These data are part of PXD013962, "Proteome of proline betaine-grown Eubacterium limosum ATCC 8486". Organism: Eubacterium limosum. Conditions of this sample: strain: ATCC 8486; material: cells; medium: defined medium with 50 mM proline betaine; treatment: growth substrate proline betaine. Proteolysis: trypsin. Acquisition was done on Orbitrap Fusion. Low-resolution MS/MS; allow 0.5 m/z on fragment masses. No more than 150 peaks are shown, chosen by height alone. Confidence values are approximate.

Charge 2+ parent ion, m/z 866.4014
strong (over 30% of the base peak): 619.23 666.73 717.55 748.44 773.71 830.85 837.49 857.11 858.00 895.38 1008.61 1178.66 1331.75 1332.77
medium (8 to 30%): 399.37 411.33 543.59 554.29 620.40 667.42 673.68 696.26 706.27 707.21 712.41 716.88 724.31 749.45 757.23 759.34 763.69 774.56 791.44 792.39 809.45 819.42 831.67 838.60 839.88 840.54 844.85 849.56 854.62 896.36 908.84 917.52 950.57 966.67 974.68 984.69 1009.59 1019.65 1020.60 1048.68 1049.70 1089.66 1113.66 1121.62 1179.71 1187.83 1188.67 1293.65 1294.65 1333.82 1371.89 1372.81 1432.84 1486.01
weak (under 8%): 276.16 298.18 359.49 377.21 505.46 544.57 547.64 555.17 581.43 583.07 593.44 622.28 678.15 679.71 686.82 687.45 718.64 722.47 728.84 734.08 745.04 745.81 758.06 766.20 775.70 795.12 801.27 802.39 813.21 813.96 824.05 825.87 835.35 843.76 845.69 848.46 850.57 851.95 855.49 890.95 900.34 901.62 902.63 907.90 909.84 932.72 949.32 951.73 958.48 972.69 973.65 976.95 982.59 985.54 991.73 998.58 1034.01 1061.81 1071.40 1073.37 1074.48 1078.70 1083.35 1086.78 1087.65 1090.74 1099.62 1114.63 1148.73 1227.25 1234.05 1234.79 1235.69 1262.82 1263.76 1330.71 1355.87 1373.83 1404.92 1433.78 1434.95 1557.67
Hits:
- FAGYDGIIFENQSDR (99%)
Formula: C77H110N20O26 | Calculated monoisotopic mass: 1730.7900 Da | Bonds covered: 10 of 14 | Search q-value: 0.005 | Neutral mass: 1730.788 Da
Matched peaks:
276.16  b3
377.21  y3
411.33  a4
554.29  b5
555.17  b5 M+1
593.44  b6-H2O
619.23  y5
620.40  y5 M+1
706.27  b7-H2O
707.21  b7-H2O M+1
724.31  b7
748.44  y6
749.45  y6 M+1
819.42  b8-H2O
837.49  b8
838.60  b8 M+1
857.11  prec-H2O^2
895.38  y7
896.36  y7 M+1
966.67  b9-H2O
984.69  b9
985.54  b9 M+1
1008.61  y8
1009.59  y8 M+1
1113.66  b10
1114.63  b10 M+1
1121.62  y9
1178.66  y10
1179.71  y10 M+1
1293.65  y11
1294.65  y11 M+1
1355.87  b12
1557.67  b14